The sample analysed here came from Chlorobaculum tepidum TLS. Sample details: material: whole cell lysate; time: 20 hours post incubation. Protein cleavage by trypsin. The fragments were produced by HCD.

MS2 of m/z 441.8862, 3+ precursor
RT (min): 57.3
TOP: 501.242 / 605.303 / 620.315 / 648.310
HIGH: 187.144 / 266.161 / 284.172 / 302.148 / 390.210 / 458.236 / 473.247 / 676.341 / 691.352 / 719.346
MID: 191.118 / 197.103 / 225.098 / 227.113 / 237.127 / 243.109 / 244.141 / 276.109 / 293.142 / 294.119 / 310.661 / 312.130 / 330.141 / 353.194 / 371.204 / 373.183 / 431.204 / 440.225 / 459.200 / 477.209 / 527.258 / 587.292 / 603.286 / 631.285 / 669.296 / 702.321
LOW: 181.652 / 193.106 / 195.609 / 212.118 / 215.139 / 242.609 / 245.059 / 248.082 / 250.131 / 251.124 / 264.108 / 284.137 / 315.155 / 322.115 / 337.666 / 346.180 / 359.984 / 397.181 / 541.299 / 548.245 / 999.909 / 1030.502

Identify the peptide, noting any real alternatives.
#1 SREQFAFSSHK (99%)

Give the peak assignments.
y2 284.17
y3 371.20
y4 458.24
y5 605.30
y6 676.34
b2 244.14
b3 373.18
b4 501.24
b4^2 251.12
b5 648.31
b6 719.35
y2-H2O 266.16
y3-H2O 353.19
y4-H2O 440.23
y5-H2O 587.29
b2-NH3 227.11
b4-NH3^2 242.61
b5-NH3 631.29
b6-NH3 702.32
a4 473.25
a5 620.32
a6 691.35
int(SH-CO) 197.10
int(SH) 225.10
int(SSH-H2O) 294.12
int(SSH) 312.13
int(FSSH) 459.20

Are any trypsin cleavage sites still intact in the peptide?
Yes: after R2 (1 in all).